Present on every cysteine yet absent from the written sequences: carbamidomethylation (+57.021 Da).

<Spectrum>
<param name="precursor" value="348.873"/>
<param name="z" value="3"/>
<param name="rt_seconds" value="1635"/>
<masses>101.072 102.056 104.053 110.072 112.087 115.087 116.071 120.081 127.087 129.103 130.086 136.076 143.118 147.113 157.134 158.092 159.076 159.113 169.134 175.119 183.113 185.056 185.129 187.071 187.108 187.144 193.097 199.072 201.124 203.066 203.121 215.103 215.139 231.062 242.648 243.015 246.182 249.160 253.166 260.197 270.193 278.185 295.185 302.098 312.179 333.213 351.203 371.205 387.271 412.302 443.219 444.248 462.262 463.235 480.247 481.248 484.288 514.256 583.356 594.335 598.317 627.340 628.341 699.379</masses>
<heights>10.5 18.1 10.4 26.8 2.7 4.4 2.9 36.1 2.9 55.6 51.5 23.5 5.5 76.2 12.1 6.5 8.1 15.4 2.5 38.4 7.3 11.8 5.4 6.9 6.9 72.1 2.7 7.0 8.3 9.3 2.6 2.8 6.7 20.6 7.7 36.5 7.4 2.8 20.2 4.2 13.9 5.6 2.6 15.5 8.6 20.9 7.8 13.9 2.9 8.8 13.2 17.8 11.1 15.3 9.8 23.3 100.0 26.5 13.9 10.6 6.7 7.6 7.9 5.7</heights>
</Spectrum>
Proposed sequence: IRVDVESVK (high)
Mods: none | Explained intensity: 41% | Bonds covered: 6 of 8 | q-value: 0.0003 | Neutral mass: 1043.597 Da
Fragment ions: 102.056: Imm-E; 112.087: Imm-R-NH3; 127.087: b2-NH3++; 129.103: y1-H2O; 130.086: y1-NH3; 147.113: y1; 242.648: b4++; 246.182: y2; 253.166: b2-NH3; 270.193: b2; 333.213: y3; 371.205: int RVD; 444.248: y4-H2O; 484.288: b4; 583.356: b5

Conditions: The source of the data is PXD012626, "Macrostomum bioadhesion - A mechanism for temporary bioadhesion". Species: Macrostomum lignano. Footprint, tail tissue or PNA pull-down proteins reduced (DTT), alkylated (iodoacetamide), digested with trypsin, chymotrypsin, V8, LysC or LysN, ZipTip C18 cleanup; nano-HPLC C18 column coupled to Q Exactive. Sample conditions: strain: DV1; material: tail tissue; extract: deglycosylated. Protease: trypsin. Instrument used: Q Exactive. Fragmentation used: HCD.